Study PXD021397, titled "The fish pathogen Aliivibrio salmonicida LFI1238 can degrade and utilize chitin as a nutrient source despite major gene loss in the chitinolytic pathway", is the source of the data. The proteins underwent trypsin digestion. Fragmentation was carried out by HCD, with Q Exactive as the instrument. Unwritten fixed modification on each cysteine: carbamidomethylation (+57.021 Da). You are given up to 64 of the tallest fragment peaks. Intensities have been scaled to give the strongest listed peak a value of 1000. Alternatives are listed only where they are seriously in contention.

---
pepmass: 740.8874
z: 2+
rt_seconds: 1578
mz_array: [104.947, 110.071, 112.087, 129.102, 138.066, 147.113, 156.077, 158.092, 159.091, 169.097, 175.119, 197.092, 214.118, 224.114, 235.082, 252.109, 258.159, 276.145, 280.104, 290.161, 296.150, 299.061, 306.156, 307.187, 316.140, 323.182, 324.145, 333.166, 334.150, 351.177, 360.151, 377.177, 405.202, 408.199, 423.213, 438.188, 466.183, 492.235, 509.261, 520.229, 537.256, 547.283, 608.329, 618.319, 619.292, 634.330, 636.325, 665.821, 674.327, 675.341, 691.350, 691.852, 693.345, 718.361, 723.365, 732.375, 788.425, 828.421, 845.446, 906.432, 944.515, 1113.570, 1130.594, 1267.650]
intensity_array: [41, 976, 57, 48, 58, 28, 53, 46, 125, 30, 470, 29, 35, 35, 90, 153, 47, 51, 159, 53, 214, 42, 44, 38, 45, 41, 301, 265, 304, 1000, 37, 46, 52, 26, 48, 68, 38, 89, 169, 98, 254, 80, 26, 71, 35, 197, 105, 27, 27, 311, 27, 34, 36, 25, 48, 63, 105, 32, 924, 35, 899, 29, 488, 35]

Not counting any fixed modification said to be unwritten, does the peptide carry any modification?
No modification to report.

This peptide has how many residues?
14 residues.

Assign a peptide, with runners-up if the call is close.
* VNHWVGLGAGLSDR - 99%

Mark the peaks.
175.12 y1, 377.18 y3, 547.28 y5, 618.32 y6, 675.34 y7, 788.43 y8, 845.45 y9, 944.52 y10, 1130.59 y11, 1267.65 y12, 634.33 y12++, 691.35 y13++, 214.12 b2, 351.18 b3, 537.26 b4, 636.33 b5, 693.35 b6, 158.09 y1-NH3, 360.15 y3-NH3, 828.42 y9-NH3, 1113.57 y11-NH3, 197.09 b2-NH3, 333.17 b3-H2O, 334.15 b3-NH3, 520.23 b4-NH3, 619.29 b5-NH3, 323.18 a3, 509.26 a4, 608.33 a5, 732.38 p-NH3++, 224.11 internal-NH-CO, 252.11 internal-NH, 296.15 internal-HW-CO, 324.15 internal-HW, 423.21 internal-HWV, 438.19 internal-NHW, 110.07 imm. H, 112.09 imm. R-NH3, 159.09 imm. W, 691.85 y13++ isotope

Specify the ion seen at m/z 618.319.
At m/z 618.319 the ion is y6, which denotes the last 6 residues (AGLSDR), charge 1+.

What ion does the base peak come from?
At m/z 351.177 the ion is b3, which denotes the first 3 residues (VNH), charge 1+.

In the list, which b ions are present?
b2, b3, b4, b5 and b6.